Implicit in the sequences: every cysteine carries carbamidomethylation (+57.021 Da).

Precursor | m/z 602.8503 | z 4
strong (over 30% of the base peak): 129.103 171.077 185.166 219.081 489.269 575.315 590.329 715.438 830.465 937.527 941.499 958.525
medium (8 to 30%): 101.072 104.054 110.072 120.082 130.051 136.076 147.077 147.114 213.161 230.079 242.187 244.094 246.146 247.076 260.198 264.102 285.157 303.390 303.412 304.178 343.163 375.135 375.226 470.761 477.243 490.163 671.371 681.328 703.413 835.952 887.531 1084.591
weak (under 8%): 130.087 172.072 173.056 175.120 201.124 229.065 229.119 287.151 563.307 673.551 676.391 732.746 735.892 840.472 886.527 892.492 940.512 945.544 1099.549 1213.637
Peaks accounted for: 110.072 [immonium H], 120.082 [immonium F], 175.120 [y1+], 185.166 [a2+], 213.161 [b2+], 285.157 [NGL internal], 287.151 [y5-NH3++], 477.243 [y4+], 590.329 [y5+], 671.371 [y11++], 703.413 [y6+], 732.746 [y19+++], 735.892 [y12++], 835.952 [y14++], 840.472 [y7+], 892.492 [y15++], 937.527 [y8+], 1084.591 [y9+], 1213.637 [y10+]
Proposed sequence: VLKNGLLSLEKEFPHILNSTR (secure, 99%)
Mods: none; Formula: C109H182N30O31; Theoretical neutral mass: 2407.3587 Da; Precursor error: +5.5 ppm; Matched intensity: 23%; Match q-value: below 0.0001; Neutral mass: 2407.372 Da; Residues the ladder does not order: V1-L2, K3-L6, S8-L9, N18-T20
Another precursor seems to contribute: DMQDILNDLK/2 at m/z 602.80, with 147.114 [y1+], 247.076 [b2+], 260.198 [y2+], 375.135 [b3+], 375.226 [y3+], 489.269 [y4+], 490.163 [b4+], 715.438 [y6+], 830.465 [y7+], 958.525 [y8+]

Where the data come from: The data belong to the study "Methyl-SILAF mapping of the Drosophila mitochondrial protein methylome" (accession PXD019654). Sample from Drosophila melanogaster. Proteolysis: trypsin. Fragment ions were generated by HCD.